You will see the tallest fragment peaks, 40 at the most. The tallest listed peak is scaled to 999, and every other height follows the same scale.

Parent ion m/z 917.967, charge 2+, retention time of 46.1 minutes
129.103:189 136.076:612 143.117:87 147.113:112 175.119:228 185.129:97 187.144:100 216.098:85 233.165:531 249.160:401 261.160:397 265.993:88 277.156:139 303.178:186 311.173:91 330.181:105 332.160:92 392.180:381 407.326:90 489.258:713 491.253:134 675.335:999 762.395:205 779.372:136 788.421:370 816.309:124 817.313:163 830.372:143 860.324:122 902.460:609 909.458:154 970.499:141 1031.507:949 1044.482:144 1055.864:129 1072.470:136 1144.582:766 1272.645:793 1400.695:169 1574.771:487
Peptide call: FLSSQQLENIWWQR (0.99)
PTMs: none
Calculated monoisotopic mass: 1833.9162 Da
Intensity explained: 66%
From protein: LLGL scribble cell polarity complex component 2 (LLGL2, Q6P1M3)
Location: 227-240
Taxon: Homo sapiens
Peak assignments:
129.103 189 unknown
136.076 612 unknown
143.117 87 unknown
147.113 112 unknown
175.119 228 y1
185.129 97 unknown
187.144 100 unknown
216.098 85 internal SQ
233.165 531 a2
249.160 401 unknown
261.160 397 b2
265.993 88 unknown
277.156 139 unknown
303.178 186 y2
311.173 91 unknown
330.181 105 b3-H2O
332.160 92 unknown
392.180 381 unknown
407.326 90 unknown
489.258 713 y3
491.253 134 unknown
675.335 999 y4
762.395 205 unknown
779.372 136 y12-NH3²⁺
788.421 370 y5
816.309 124 unknown
817.313 163 unknown
830.372 143 unknown
860.324 122 unknown
902.460 609 y6
909.458 154 p-NH3²⁺
970.499 141 unknown
1031.507 949 y7
1044.482 144 unknown
1055.864 129 unknown
1072.470 136 unknown
1144.582 766 y8
1272.645 793 y9
1400.695 169 y10
1574.771 487 y12

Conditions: Organism(s): Homo sapiens. Recorded for this sample: run type: fraction series; strain: MHCC97H; material: cells; health: hepatocellular carcinoma; method: Q Exactive, data-dependent LC-MS/MS; fraction: fraction 19. The spectra were recorded with HCD fragmentation.